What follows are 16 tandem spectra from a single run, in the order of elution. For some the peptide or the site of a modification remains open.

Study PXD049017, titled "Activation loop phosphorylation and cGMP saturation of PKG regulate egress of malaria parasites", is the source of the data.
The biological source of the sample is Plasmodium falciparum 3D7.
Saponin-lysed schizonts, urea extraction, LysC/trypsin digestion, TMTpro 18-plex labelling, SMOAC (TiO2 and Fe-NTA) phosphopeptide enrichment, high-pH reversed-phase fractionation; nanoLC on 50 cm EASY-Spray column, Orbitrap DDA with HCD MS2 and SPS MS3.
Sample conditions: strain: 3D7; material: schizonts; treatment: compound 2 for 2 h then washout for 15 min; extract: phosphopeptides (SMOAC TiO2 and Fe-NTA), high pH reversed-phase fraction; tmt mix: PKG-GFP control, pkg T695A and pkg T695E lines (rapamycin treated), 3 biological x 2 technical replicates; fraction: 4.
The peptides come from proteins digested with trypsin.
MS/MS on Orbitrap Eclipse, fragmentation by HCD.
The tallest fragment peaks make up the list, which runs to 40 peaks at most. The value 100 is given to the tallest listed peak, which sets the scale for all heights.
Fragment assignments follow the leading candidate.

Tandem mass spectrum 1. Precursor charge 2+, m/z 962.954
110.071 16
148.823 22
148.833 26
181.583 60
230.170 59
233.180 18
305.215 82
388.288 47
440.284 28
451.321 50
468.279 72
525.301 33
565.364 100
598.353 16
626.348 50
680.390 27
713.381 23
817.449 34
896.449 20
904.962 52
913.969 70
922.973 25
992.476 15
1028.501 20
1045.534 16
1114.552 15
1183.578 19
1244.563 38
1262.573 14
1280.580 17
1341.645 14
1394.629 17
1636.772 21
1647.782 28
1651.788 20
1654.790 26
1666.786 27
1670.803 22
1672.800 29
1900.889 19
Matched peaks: 451.321: y(1) | 565.364: y(2) | 680.390: y(3) | 817.449: y(4) | 1045.534: y(6) | 468.279: b(1) | 525.301: b(2) | 626.348: b(3) | 713.381: b(4) | 1028.501: y(6)-NH3 | 1114.552: y(7)-H3PO4 | 896.449: b(6)-H3PO4 | 1262.573: b(9)-H3PO4 | 440.284: a(1) | 598.353: a(3) | 913.969: precursor-H3PO4^2+ | 110.071: imm(H) | 305.215: intact tag
Match: (+304.21)-YGTSS(+79.97)NNHDNK(+304.21)
Estimated confidence: 0.99
Other contenders: none found
From protein: Putative amino acid transporter AAT1 (AAT1, C6KTD0)
Protein's organism: Plasmodium falciparum
Residues whose order the peaks leave open: none

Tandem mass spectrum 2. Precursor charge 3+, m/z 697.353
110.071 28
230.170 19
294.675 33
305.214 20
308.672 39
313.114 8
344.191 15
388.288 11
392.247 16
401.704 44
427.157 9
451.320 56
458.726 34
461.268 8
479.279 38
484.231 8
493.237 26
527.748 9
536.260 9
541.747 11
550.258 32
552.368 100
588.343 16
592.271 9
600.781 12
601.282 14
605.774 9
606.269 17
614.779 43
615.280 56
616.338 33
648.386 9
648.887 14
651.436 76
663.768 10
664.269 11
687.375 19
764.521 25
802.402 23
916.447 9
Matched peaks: 451.320: y(1) | 552.368: y(2) | 651.436: y(3) | 764.521: y(4) | 392.247: b(1) | 479.279: b(2) | 616.338: b(3) | 308.672: b(3)^2+ | 687.375: b(4) | 344.191: b(4)^2+ | 802.402: b(5) | 401.704: b(5)^2+ | 916.447: b(6) | 458.726: b(6)^2+ | 663.768: b(9)^2+ | 461.268: b(2)-H2O | 493.237: b(7)-H3PO4^2+ | 550.258: b(8)-H3PO4^2+ | 614.779: b(9)-H3PO4^2+ | 588.343: a(3) | 110.071: imm(H) | 305.214: intact tag | 615.280: b(9)-H3PO4^2+ M+1 | 664.269: b(9)^2+ M+1
Match: (+304.21)-SSHADNS(+79.97)NEIVTK(+304.21)
Estimated confidence: 0.99
Other contenders: none found
From protein: SUZ domain-containing protein, putative (PF3D7_0218200, C6S3B8)
Protein's organism: Plasmodium falciparum
Residues whose order the peaks leave open: S7-E9

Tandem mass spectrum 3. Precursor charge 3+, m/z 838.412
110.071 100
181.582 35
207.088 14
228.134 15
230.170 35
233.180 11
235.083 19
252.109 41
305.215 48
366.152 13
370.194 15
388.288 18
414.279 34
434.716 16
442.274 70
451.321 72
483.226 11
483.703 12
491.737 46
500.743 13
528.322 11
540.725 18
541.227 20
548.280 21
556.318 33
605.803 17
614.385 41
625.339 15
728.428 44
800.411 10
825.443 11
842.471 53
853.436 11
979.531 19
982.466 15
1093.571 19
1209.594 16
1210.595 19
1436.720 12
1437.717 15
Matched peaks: 451.321: y(1) | 614.385: y(2) | 728.428: y(3) | 842.471: y(4) | 979.531: y(5) | 1093.571: y(6) | 442.274: b(1) | 556.318: b(2) | 483.703: b(5)^2+ | 540.725: b(6)^2+ | 825.443: y(4)-NH3 | 625.339: b(3)-H3PO4 | 370.194: b(4)-H3PO4^2+ | 434.716: b(5)-H3PO4^2+ | 982.466: b(6)-H3PO4 | 491.737: b(6)-H3PO4^2+ | 548.280: b(7)-H3PO4^2+ | 1209.594: b(8)-H3PO4 | 1436.720: b(10)-H3PO4 | 414.279: a(1) | 528.322: a(2) | 228.134: int. NL | 252.109: int. NH | 366.152: int. NHN | 110.071: imm(H) | 305.215: intact tag | 541.227: b(6)^2+ M+1 | 1210.595: b(8)-H3PO4 M+1 | 1437.717: b(10)-H3PO4 M+1
Match: (+304.21)-HNS(+79.97)NENLNINHNNYK(+304.21)
Estimated confidence: 0.99
Other contenders: none found
From protein: Zinc finger protein, putative (PF3D7_1008100, Q8IJW2)
Protein's organism: Plasmodium falciparum
Residues whose order the peaks leave open: S3-E5, L7-I9

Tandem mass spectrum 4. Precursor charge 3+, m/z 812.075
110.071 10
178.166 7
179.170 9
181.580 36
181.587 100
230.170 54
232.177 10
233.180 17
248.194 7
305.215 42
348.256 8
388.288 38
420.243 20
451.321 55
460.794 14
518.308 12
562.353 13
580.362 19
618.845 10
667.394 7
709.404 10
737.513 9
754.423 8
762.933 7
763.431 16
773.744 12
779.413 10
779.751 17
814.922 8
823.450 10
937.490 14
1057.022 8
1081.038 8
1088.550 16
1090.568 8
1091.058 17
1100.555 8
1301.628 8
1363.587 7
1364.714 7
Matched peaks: 451.321: y(1) | 580.362: y(2) | 709.404: y(3) | 823.450: y(4) | 937.490: y(5) | 1100.555: y(6) | 1301.628: y(8) | 737.513: b(1) | 562.353: y(2)-H2O | 460.794: b(3)-H3PO4^2+ | 518.308: b(4)-H3PO4^2+ | 618.845: b(6)-H3PO4^2+ | 779.413: precursor-H3PO4^3+ | 305.215: intact tag | 779.751: precursor-H3PO4^3+ M+1
Match: (+304.21)-K(+304.21)NS(+79.97)DNSYNNEEK(+304.21)
Estimated confidence: 0.99
Other contenders: none found
From protein: Autophagy-related protein 23, putative (PF3D7_1126700, Q8II97)
Protein's organism: Plasmodium falciparum
Residues whose order the peaks leave open: N2-D4, N5-S6

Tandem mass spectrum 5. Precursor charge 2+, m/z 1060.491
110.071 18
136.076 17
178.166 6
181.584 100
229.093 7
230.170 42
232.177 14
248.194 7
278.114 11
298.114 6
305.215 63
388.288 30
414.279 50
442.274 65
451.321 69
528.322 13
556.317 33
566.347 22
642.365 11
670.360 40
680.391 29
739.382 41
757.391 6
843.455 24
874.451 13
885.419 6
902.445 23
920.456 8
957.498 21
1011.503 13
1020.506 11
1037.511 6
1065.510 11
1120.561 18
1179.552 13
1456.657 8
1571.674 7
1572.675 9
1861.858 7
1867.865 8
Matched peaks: 451.321: y(1) | 566.347: y(2) | 680.391: y(3) | 843.455: y(4) | 957.498: y(5) | 1120.561: y(6) | 442.274: b(1) | 556.317: b(2) | 670.360: b(3) | 739.382: b(4)-H3PO4 | 902.445: b(5)-H3PO4 | 1065.510: b(6)-H3PO4 | 1179.552: b(7)-H3PO4 | 1456.657: b(9)-H3PO4 | 1571.674: b(10)-H3PO4 | 414.279: a(1) | 528.322: a(2) | 642.365: a(3) | 1011.503: precursor-H3PO4^2+ | 229.093: int. NN | 278.114: int. YN | 110.071: imm(H) | 136.076: imm(Y) | 305.215: intact tag | 1572.675: b(10)-H3PO4 M+1
Match: (+304.21)-HNNS(+79.97)YYNYNDK(+304.21)
Estimated confidence: 0.99
Other contenders: none found
From protein: Protein MAM3, putative (PF3D7_0932100, C0H584)
Protein's organism: Plasmodium falciparum
Residues whose order the peaks leave open: S4-Y5

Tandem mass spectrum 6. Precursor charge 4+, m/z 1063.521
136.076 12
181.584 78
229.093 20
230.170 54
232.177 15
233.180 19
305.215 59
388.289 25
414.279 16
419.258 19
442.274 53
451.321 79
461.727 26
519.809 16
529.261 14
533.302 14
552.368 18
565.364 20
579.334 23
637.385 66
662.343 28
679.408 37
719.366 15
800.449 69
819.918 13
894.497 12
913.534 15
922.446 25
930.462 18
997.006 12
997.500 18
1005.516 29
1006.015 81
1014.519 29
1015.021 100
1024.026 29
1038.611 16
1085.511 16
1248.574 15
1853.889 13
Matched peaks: 451.321: y(1) | 565.364: y(2) | 679.408: y(3) | 894.497: y(5) | 1038.611: b(4) | 519.809: b(4)^2+ | 819.918: b(9)^2+ | 1006.015: y(12)-NH3^2+ | 305.215: intact tag
Match: (+304.21)-K(+304.21)EGDEENNNNNNNEEINK(+304.21)DDDTNNNK(+304.21)
Estimated confidence: 0.90
Other contenders: none found
From protein: Endoplasmic reticulum chaperone GRP170 (PF3D7_1344200, C0H5H0)
Protein's organism: Plasmodium falciparum
Residues whose order the peaks leave open: K1-D4, E5-N9, N10-D21, T22-N23

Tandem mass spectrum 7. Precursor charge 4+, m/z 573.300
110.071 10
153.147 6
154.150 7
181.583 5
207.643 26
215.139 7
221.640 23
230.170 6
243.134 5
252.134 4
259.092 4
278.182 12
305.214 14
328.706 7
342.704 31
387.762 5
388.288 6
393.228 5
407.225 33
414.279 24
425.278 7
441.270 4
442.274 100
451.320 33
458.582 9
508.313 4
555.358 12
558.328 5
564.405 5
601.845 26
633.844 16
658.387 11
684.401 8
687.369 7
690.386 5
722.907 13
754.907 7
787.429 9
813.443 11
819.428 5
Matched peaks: 451.320: y(1) | 564.405: y(2) | 425.278: y(4)^2+ | 442.274: b(1) | 221.640: b(1)^2+ | 555.358: b(2) | 278.182: b(2)^2+ | 684.401: b(3) | 342.704: b(3)^2+ | 813.443: b(4) | 407.225: b(4)^2+ | 633.844: y(8)-H3PO4^2+ | 690.386: y(9)-H3PO4^2+ | 754.907: y(10)-H3PO4^2+ | 819.428: y(11)-H3PO4^2+ | 414.279: a(1) | 215.139: int. LE-CO | 243.134: int. LE | 259.092: int. EE | 110.071: imm(H) | 305.214: intact tag
Match: (+304.21)-HLEEISNM(+15.99)S(+79.97)ERIK(+304.21)
Estimated confidence: 0.55
Other contenders: (+304.21)-HLEEIS(+79.97)NM(+15.99)SERIK(+304.21) 0.45
The fragments leave the site open.
From protein: Vacuolar protein sorting-associated protein 46, putative (PF3D7_0906100, Q8I388)
Protein's organism: Plasmodium falciparum

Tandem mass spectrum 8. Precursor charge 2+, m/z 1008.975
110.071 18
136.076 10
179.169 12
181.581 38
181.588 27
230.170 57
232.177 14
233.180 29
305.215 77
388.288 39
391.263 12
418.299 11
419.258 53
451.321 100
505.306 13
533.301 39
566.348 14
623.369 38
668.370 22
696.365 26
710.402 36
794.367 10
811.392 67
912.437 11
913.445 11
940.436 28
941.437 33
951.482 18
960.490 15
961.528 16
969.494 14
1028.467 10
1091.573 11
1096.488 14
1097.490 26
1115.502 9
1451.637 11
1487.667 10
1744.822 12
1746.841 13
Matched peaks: 451.321: y(1) | 566.348: y(2) | 623.369: y(3) | 710.402: y(4) | 419.258: b(1) | 533.301: b(2) | 696.365: b(3) | 811.392: b(4) | 940.436: b(5) | 794.367: b(4)-NH3 | 1096.488: b(7)-H3PO4 | 391.263: a(1) | 505.306: a(2) | 668.370: a(3) | 912.437: a(5) | 136.076: imm(Y) | 305.215: intact tag | 913.445: a(5) M+1 | 941.437: b(5) M+1
Match: (+304.21)-NNYDES(+79.97)SLSGDK(+304.21)
Estimated confidence: 0.70
Other contenders: (+304.21)-NNYDESS(+79.97)LSGDK(+304.21) 0.25
The fragments leave the site open.
From protein: Copper-transporting ATPase (PF3D7_0904900, Q8I3A0)
Protein's organism: Plasmodium falciparum

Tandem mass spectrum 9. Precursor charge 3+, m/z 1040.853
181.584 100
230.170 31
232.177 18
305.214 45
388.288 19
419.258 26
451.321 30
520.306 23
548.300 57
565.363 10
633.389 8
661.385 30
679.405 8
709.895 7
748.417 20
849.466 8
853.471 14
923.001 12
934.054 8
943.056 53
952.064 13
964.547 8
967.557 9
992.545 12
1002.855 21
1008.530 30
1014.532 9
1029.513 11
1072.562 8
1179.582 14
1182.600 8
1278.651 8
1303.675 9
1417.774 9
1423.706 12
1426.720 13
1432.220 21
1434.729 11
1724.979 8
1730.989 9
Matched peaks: 451.321: y(1) | 565.363: y(2) | 679.405: y(3) | 853.471: y(5) | 419.258: b(1) | 548.300: b(2) | 661.385: b(3) | 748.417: b(4) | 849.466: b(5) | 1179.582: b(8) | 1278.651: b(9) | 1417.774: y(10)-H3PO4 | 520.306: a(2) | 633.389: a(3) | 305.214: intact tag
Match: (+304.21)-NEISTTNDVNNVPRES(+79.97)ISSNNK(+304.21)
Estimated confidence: 0.95
Other contenders: none found
From protein: DNA polymerase delta subunit 3 (PF3D7_0527600, C0H4G4)
Protein's organism: Plasmodium falciparum
Residues whose order the peaks leave open: T6-D8, N10-I17

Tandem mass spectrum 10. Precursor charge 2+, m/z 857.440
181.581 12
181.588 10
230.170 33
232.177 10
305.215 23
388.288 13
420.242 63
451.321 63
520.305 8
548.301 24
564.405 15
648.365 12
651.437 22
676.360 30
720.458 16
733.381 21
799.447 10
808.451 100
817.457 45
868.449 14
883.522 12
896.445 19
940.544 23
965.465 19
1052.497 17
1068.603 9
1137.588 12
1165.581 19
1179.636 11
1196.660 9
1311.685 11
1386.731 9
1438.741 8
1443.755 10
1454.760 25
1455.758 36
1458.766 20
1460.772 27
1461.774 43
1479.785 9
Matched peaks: 451.321: y(1) | 564.405: y(2) | 651.437: y(3) | 420.242: b(1) | 548.301: b(2) | 676.360: b(3) | 733.381: b(4) | 896.445: b(5) | 720.458: y(4)-H3PO4 | 883.522: y(5)-H3PO4 | 940.544: y(6)-H3PO4 | 1068.603: y(7)-H3PO4 | 1196.660: y(8)-H3PO4 | 965.465: b(6)-H3PO4 | 1052.497: b(7)-H3PO4 | 1165.581: b(8)-H3PO4 | 520.305: a(2) | 648.365: a(3) | 868.449: a(5) | 808.451: precursor-H3PO4^2+ | 305.215: intact tag
Match: (+304.21)-DQQGYS(+79.97)SIK(+304.21)
Estimated confidence: 0.95
Other contenders: none found
From protein: Uncharacterized protein (PF3D7_1320700, Q8IEA7)
Protein's organism: Plasmodium falciparum
Residues whose order the peaks leave open: none

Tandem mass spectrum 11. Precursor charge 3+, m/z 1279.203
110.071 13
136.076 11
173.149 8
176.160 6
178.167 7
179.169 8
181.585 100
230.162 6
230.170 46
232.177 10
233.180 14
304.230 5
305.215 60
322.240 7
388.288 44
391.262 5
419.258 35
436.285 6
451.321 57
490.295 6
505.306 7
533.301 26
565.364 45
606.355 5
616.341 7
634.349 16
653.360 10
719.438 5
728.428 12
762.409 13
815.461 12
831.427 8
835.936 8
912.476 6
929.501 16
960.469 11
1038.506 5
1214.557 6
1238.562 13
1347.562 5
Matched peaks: 451.321: y(1) | 565.364: y(2) | 728.428: y(3) | 815.461: y(4) | 929.501: y(5) | 419.258: b(1) | 533.301: b(2) | 634.349: b(3) | 762.409: b(4) | 912.476: y(5)-NH3 | 1347.562: y(8)-NH3 | 616.341: b(3)-H2O | 831.427: b(5)-H3PO4 | 960.469: b(6)-H3PO4 | 1238.562: b(8)-H3PO4 | 835.936: b(9)-H3PO4^2+ | 391.262: a(1) | 505.306: a(2) | 606.355: a(3) | 136.076: imm(Y) | 305.215: intact tag
Match: (+304.21)-NNTQS(+79.97)EYDK(+304.21)YEES(+79.97)DC(+57.02)C(+57.02)DNSYNK(+304.21)
Estimated confidence: 0.65
Other contenders: (+304.21)-NNTQS(+79.97)EYDK(+304.21)Y(+79.97)EESDC(+57.02)C(+57.02)DNSYNK(+304.21) 0.30
The fragments leave the site open.
From protein: Chorein N-terminal domain-containing protein (PF3D7_0522400, C0H4F8)
Protein's organism: Plasmodium falciparum

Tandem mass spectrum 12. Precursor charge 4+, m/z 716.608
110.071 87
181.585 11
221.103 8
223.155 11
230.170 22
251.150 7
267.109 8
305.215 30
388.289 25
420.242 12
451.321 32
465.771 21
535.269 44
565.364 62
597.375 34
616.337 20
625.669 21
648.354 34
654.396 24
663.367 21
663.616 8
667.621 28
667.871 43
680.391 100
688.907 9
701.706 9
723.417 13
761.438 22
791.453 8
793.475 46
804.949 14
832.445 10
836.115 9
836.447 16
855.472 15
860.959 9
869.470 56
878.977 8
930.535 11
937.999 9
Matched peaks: 451.321: y(1) | 565.364: y(2) | 680.391: y(3) | 793.475: y(4) | 930.535: y(5) | 465.771: y(5)^2+ | 420.242: b(1) | 535.269: b(2) | 648.354: b(3) | 761.438: b(4) | 597.375: b(5)^2+ | 654.396: b(6)^2+ | 663.367: y(3)-NH3 | 688.907: b(7)-H3PO4^2+ | 223.155: int. HI-CO | 251.150: int. HI | 267.109: int. EH | 110.071: imm(H) | 305.215: intact tag
Match: (+304.21)-DDIIK(+304.21)NS(+79.97)S(+79.97)YEHIDNK(+304.21)
Estimated confidence: 0.80
Other contenders: (+304.21)-DDIIK(+304.21)NS(+79.97)SY(+79.97)EHIDNK(+304.21) 0.15
The fragments leave the site open.
From protein: Probable ATP-dependent helicase PF08_0048 (PF08_0048, C0H4W3)
Protein's organism: Plasmodium falciparum

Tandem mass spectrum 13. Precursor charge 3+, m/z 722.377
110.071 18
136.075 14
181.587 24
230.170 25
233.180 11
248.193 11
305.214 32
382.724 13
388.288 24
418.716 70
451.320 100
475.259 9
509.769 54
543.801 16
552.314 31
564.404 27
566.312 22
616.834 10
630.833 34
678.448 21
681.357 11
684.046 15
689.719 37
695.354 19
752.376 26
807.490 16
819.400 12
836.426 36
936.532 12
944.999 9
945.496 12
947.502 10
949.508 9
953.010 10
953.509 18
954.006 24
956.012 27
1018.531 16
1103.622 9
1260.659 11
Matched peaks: 451.320: y(1) | 564.404: y(2) | 678.448: y(3) | 807.490: y(4) | 936.532: y(5) | 836.426: b(4) | 418.716: b(4)^2+ | 949.508: b(5) | 475.259: b(5)^2+ | 819.400: b(4)-NH3 | 1018.531: b(6)-H3PO4 | 509.769: b(6)-H3PO4^2+ | 566.312: b(7)-H3PO4^2+ | 1260.659: b(8)-H3PO4 | 630.833: b(8)-H3PO4^2+ | 695.354: b(9)-H3PO4^2+ | 752.376: b(10)-H3PO4^2+ | 689.719: precursor-H3PO4^3+ | 305.214: intact tag
Match: (+304.21)-RMEDLS(+79.97)IEENLK(+304.21)
Estimated confidence: 0.99
Other contenders: none found
From protein: Uncharacterized protein (PF3D7_1327300, A0A5K1K8E0)
Protein's organism: Plasmodium falciparum
Residues whose order the peaks leave open: R1-D4, S6-I7

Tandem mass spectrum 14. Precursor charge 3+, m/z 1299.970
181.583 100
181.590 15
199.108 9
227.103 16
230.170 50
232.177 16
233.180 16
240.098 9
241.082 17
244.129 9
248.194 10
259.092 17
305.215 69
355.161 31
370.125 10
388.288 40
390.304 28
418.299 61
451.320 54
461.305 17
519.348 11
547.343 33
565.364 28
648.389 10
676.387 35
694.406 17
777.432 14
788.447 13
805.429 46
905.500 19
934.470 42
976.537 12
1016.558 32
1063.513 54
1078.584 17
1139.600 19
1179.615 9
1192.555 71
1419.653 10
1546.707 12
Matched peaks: 451.320: y(1) | 565.364: y(2) | 694.406: y(3) | 418.299: b(1) | 547.343: b(2) | 676.387: b(3) | 805.429: b(4) | 934.470: b(5) | 1063.513: b(6) | 1192.555: b(7) | 1546.707: b(10) | 905.500: y(5)-H3PO4 | 976.537: y(6)-H3PO4 | 1139.600: y(7)-H3PO4 | 390.304: a(1) | 519.348: a(2) | 648.389: a(3) | 777.432: a(4) | 199.108: int. EP-CO | 227.103: int. EP | 241.082: int. EE-H2O | 259.092: int. EE | 355.161: int. PEQ | 788.447: int. PK(+304.21)EE | 1016.558: int. PK(+304.21)EEID | 305.215: intact tag
Match: (+304.21)-IEEEEEEPEQVPK(+304.21)EEIDYAT(+79.97)QENK(+304.21)
Estimated confidence: 0.99
Other contenders: none found
From protein: Glideosome-associated protein 45 (GAP45, Q8I5I8)
Protein's organism: Plasmodium falciparum
Residues whose order the peaks leave open: P8-Q10, V11-Q21

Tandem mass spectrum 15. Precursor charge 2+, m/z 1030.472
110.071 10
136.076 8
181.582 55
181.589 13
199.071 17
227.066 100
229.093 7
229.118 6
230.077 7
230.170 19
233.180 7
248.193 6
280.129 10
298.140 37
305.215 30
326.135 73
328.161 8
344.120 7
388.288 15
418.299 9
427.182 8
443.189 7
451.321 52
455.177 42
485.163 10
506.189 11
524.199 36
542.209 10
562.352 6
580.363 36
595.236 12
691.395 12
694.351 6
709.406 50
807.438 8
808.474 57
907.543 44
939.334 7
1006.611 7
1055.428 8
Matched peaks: 451.321: y(1) | 580.363: y(2) | 709.406: y(3) | 808.474: y(4) | 907.543: y(5) | 1006.611: y(6) | 562.352: y(2)-H2O | 691.395: y(3)-H2O | 227.066: b(2)-H3PO4 | 326.135: b(3)-H3PO4 | 455.177: b(4)-H3PO4 | 542.209: b(5)-H3PO4 | 1055.428: b(10)-H3PO4 | 229.093: int. NN | 229.118: int. VE | 230.077: int. DN | 328.161: int. NNV | 344.120: int. DNN | 443.189: int. DNNV | 305.215: intact tag
Match: (+42.01)-S(+79.97)DVESADNNVVVEEK(+304.21)
Estimated confidence: 0.99
Other contenders: none found
From protein: Small ribosomal subunit protein eS12 (RPS12, O97249)
Protein's organism: Plasmodium falciparum
Residues whose order the peaks leave open: S1-N9

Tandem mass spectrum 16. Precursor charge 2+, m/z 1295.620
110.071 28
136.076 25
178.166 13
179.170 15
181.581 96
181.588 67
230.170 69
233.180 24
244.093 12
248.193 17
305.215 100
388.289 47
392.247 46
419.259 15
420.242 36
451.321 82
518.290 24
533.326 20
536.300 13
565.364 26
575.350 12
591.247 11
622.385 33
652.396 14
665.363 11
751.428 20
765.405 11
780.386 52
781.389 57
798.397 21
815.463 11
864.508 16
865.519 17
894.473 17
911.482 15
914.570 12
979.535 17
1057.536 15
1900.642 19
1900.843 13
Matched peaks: 451.321: y(1) | 565.364: y(2) | 622.385: y(3) | 751.428: y(4) | 864.508: y(5) | 979.535: y(6) | 392.247: b(1) | 536.300: b(3) | 798.397: b(5) | 911.482: b(6) | 518.290: b(3)-H2O | 665.363: b(4)-H2O | 780.386: b(5)-H2O | 136.076: imm(Y) | 305.215: intact tag | 865.519: y(5) M+1
Match: (+304.21)-SGSFDLYNT(+79.97)NQDIEGNK(+304.21)
Estimated confidence: 0.65
Other contenders: (+304.21)-SGSFDLY(+79.97)NTNQDIEGNK(+304.21) 0.35
The fragments leave the site open.
From protein: 3'-5' exonuclease domain-containing protein (PF3D7_0727900, Q8IBH8)
Protein's organism: Plasmodium falciparum